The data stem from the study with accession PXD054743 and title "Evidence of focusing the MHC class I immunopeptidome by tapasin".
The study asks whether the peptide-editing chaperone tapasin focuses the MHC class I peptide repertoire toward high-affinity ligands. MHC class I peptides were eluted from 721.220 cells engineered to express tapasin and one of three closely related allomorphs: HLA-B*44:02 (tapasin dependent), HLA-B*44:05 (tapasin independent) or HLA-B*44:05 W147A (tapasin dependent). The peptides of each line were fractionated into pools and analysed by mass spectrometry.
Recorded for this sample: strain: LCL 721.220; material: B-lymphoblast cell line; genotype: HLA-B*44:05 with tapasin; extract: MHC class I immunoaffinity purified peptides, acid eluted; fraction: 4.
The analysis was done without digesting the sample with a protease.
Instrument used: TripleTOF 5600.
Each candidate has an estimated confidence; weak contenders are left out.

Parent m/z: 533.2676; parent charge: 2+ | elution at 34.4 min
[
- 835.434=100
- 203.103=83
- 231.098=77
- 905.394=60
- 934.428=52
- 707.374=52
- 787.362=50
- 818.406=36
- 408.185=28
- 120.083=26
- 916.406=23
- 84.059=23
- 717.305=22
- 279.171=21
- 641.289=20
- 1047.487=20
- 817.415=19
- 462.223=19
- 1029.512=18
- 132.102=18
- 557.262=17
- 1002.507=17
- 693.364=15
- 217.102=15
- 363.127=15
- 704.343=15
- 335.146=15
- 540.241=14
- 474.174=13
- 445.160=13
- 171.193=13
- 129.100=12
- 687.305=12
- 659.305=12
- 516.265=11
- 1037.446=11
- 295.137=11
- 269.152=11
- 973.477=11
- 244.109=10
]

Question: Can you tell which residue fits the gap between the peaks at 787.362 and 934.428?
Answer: Gap of 147.066 observed, consistent with residue mass 147.068 for phenylalanine (F).

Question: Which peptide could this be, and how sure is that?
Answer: TEQDKANFL
Estimated probability: 0.99

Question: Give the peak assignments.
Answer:
* 120.083 = Imm-F
* 132.102 = y_1
* 203.103 = a_2
* 231.098 = b_2
* 279.171 = y_2
* 707.374 = y_6
* 787.362 = b_7
* 817.415 = y_7-H2O
* 818.406 = y_7-NH3
* 835.434 = y_7
* 934.428 = b_8